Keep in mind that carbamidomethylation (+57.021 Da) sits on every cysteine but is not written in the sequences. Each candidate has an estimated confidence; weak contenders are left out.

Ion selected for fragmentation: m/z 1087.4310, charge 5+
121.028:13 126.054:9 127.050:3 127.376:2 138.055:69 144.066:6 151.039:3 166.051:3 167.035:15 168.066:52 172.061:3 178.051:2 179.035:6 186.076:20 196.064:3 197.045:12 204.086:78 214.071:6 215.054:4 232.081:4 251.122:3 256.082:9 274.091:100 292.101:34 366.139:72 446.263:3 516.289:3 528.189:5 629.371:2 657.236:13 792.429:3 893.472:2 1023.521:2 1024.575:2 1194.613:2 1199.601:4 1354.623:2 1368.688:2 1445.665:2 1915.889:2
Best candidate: unidentified
Measured neutral mass: 5432.119 Da

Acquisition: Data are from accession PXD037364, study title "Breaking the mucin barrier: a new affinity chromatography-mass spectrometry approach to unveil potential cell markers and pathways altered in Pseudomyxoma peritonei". Species in the dataset: Homo sapiens and Trypanosoma cruzi cruzi. Digested with trypsin. Instrument used: TripleTOF 6600.